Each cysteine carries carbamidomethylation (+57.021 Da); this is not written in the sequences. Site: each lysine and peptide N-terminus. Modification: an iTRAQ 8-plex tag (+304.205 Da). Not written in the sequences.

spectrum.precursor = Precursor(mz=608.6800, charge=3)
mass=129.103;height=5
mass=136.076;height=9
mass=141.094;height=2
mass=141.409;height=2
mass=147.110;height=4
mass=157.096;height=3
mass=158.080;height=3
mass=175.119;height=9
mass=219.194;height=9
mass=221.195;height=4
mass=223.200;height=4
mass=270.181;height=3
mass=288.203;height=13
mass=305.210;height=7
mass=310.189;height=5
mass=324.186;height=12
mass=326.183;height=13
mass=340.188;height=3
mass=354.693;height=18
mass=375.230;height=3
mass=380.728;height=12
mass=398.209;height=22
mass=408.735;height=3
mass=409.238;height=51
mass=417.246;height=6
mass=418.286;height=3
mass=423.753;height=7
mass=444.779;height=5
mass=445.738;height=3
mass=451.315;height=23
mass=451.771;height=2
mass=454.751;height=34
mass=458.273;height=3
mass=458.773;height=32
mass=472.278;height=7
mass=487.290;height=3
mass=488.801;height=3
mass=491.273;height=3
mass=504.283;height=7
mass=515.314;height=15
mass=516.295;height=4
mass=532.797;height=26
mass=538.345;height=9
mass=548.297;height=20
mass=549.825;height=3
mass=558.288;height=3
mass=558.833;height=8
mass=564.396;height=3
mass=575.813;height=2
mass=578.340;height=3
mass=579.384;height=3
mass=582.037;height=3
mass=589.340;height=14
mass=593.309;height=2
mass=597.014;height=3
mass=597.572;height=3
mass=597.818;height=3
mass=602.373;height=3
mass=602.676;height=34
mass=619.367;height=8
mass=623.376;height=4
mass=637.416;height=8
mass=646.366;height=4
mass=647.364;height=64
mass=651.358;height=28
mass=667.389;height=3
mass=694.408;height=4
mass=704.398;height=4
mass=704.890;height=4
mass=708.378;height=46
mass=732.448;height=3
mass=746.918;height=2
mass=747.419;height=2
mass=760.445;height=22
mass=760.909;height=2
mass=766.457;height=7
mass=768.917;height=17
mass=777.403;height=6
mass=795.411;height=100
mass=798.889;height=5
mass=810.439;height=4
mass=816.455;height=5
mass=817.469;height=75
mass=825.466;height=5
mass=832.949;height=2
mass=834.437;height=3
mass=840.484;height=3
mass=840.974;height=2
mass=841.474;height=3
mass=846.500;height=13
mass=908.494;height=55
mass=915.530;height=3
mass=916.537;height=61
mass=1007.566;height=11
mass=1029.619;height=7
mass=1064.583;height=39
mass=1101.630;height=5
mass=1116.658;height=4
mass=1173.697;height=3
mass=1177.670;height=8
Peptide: GEGVIGVLSGPHEIR
Confidence in the match: confident
Other possibilities: n/a
Mods: only the fixed ones
Molecular formula: C73[13C]7H134N23[15N]O24
Monoisotopic mass: 1823.0208 Da
Bonds covered: 12 of 14
Taxon: Phaeodactylum tricornutum
Neutral mass: 1823.018 Da
Assigned peaks:
795.411: y7
817.469: b6
647.364: b4
916.537: b7
908.494: y8
708.378: y6
1064.583: y10
454.751: y8^2
602.676: precursor-H2O^3
651.358: y5
532.797: y10^2
760.445: b5
398.209: y7^2
548.297: b3
354.693: y6^2
768.917: b13^2
589.340: y11^2
288.203: y2
326.183: y5^2
1007.566: y9
175.119: y1
619.367: a4
1177.670: y11
1029.619: b8
504.283: y9^2
305.210: cleaved tag
417.246: y3
777.403: y7-H2O
816.455: b14-H2O^2
825.466: b14^2
129.103: internal GV-CO
1116.658: b9
704.398: b12^2
491.273: b2
667.389: y13^2
157.096: internal GV
270.181: internal GVI

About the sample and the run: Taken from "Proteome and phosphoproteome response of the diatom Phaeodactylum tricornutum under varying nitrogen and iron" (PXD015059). Sampled organism(s): Phaeodactylum tricornutum. The sample: material: cells. Protease for the digest: trypsin. Acquisition instrument: LTQ Orbitrap Velos.